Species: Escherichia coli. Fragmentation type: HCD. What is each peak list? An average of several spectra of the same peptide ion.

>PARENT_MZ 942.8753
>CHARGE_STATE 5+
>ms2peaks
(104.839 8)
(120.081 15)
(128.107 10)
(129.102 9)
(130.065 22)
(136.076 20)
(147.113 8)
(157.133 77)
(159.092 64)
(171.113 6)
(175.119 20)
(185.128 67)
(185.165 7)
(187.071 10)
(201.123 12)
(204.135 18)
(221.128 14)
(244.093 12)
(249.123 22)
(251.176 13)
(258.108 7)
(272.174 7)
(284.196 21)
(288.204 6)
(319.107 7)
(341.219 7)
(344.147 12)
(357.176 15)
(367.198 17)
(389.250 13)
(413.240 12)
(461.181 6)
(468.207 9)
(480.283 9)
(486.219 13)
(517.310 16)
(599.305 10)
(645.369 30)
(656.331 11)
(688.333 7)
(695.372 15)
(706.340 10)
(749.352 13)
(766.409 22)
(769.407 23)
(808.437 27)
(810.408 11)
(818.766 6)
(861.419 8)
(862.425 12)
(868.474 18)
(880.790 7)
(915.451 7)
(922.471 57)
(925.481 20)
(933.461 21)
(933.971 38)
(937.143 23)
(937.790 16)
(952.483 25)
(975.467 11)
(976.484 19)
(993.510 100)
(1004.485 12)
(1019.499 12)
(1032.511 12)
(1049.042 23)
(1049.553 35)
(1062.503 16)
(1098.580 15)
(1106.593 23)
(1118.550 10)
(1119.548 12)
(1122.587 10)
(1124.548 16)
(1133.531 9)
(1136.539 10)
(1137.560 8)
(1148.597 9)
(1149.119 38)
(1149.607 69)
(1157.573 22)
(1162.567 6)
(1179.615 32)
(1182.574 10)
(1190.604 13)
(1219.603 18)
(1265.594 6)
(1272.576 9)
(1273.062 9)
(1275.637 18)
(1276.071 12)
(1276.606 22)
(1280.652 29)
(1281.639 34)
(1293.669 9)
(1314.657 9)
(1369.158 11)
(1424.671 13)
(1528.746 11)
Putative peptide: AIVEDAGLVWSVVESVPIHEDIKTHTGN(deam)YEQWIANYQQTLR
Confidence in the match: 98%
PTMs: deamidation on N28; Share of listed intensity explained: 47%; Bond coverage: 21 of 40; Residues whose order the peaks leave open: A1-I2, D5-A6, E14-V16, P17-W32
Identified fragments: y1 = 175.119 | y2 = 288.204 | y3 = 389.250 | y4 = 517.310 | y5 = 645.369 | y6 = 808.437 | y7 = 922.471 | y8 = 993.510 | y9 = 1106.593 | y25^2+ = 1528.746 | y25^3+ = 1019.499 | y28^3+ = 1124.548 | y29^3+ = 1157.573 | y30^3+ = 1190.604 | y31^3+ = 1219.603 | y32^3+ = 1281.639 | y33^3+ = 1314.657 | b2 = 185.128 | b3 = 284.196 | b4 = 413.240 | b6 = 599.305 | b7 = 656.331 | b8 = 769.407 | b9 = 868.474 | y8-17 = 976.484 | y10-17 = 1275.637 | a2 = 157.133 | GL internal = 171.113 | DA internal = 187.071 | DAG internal = 244.093 | EQ internal = 258.108 | AGLV internal = 341.219 | VED internal = 344.147 | DAGL internal = 357.176 | immonium Y = 136.076 | immonium W = 159.092